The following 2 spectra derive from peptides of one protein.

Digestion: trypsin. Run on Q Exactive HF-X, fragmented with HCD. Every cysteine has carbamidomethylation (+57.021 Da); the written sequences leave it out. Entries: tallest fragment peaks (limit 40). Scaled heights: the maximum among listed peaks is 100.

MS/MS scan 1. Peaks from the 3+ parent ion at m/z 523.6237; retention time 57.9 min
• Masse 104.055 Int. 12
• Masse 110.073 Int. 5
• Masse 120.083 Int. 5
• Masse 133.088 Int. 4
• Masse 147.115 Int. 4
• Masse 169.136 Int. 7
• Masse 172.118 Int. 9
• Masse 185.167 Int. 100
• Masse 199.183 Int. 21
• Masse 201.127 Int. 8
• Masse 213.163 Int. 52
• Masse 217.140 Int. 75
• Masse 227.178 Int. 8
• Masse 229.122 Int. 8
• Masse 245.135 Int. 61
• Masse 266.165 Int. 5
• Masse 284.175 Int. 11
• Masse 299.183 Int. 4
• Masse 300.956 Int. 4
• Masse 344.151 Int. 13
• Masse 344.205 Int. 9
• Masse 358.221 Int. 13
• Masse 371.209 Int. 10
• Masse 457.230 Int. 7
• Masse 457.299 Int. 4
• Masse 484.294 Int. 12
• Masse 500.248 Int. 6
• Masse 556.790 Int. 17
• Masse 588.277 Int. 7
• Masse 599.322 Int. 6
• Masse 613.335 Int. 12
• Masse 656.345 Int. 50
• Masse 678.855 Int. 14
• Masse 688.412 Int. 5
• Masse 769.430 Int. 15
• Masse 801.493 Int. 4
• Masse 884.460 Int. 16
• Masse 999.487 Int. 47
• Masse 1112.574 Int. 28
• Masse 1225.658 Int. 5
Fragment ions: y1 (147.12), y2 (284.18), y3 (371.21), y4 (484.29), y5 (599.32), y6 (656.35), y7 (769.43), y8 (884.46), y9 (999.49), y9^2+ (500.25), y10 (1112.57), y10^2+ (556.79), y11 (1225.66), y11^2+ (613.34), y12^2+ (678.86), b2 (213.16), b3 (344.21), y2-H2O (266.17), a2 (185.17), internal LI-CO (199.18), internal LS (201.13), internal LM-CO (217.14), internal LI (227.18), internal ID (229.12), internal LM (245.14), internal IDD (344.15), internal LML (358.22), Imm-M (104.06), Imm-H (110.07)
Top hit: VLMLIDDIGDLSHK (prob. 99%)

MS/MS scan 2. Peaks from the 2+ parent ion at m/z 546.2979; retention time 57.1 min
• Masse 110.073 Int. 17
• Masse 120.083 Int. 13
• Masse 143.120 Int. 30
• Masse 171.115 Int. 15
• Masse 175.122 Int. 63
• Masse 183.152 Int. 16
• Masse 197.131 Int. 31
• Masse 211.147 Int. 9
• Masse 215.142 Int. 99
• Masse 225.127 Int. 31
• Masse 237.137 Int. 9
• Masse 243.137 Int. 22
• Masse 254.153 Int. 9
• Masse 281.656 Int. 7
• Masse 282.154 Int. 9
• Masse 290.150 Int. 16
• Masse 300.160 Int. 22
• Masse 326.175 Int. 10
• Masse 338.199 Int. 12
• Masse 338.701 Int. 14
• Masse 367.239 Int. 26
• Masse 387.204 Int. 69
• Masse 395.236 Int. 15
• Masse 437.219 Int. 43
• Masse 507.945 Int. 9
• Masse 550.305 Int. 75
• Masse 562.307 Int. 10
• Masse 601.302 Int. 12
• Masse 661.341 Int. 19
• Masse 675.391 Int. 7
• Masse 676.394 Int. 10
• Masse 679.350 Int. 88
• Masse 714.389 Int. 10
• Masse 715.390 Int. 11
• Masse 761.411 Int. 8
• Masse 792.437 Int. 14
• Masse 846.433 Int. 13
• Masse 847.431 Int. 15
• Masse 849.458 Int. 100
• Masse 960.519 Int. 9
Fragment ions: y1 (175.12), y2 (290.15), y3 (437.22), y4 (550.31), y5 (679.35), y6 (792.44), y7 (849.46), b2 (243.14), b3 (300.16), y5-H2O (661.34), b2-H2O (225.13), b4-H2O (395.24), a2 (215.14), internal LG-CO (143.12), internal LG (171.12), Imm-F (120.08)
Top hit: ELGLELFDR (prob. 99%)
Apparently also in the isolation window: LPLDVHLMIVDPDR (3+, m/z 544.97): b2 (211.15), y3 (387.20), y5 (601.30), b6 (675.39), y6 (714.39)

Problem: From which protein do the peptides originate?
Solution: LysR family transcriptional regulator (BTBSAS_20167, A0A1D2KZ27, Brochothrix thermosphacta).

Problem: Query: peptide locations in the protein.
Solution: ELGLELFDR (42-50), VLMLIDDIGDLSHK (71-84).

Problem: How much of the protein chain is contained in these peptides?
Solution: Out of 292 residues, 23; that is 8%.